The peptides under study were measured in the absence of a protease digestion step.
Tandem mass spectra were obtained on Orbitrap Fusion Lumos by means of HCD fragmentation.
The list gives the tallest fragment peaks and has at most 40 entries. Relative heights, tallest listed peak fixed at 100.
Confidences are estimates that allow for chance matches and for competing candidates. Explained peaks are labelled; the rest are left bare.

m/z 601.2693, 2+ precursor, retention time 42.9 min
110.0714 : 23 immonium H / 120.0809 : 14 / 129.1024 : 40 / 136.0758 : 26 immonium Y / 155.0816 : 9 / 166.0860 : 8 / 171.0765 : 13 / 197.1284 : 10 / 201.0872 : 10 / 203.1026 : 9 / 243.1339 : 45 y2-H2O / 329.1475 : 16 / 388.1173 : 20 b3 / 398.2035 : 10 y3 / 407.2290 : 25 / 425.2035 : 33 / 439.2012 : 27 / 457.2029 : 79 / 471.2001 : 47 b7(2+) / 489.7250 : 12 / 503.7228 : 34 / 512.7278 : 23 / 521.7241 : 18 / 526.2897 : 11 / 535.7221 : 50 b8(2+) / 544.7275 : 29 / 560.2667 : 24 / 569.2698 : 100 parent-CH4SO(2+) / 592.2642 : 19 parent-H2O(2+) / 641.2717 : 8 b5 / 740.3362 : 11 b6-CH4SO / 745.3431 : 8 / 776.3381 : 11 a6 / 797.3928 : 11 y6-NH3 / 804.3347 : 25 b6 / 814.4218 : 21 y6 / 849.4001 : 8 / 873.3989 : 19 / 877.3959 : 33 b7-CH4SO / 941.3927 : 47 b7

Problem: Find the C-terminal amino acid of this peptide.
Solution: Leucine or isoleucine, i.e. L/I.

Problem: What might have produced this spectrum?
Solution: (pyro)-QEM(ox)PRYHEL [0.99]

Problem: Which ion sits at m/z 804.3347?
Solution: The signal at m/z 804.3347 corresponds to b6, namely the first 6 residues (QEMPRY), charge 1+.

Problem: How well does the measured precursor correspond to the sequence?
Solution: Since the calculated m/z is 601.2690, the error works out to +0.6 ppm.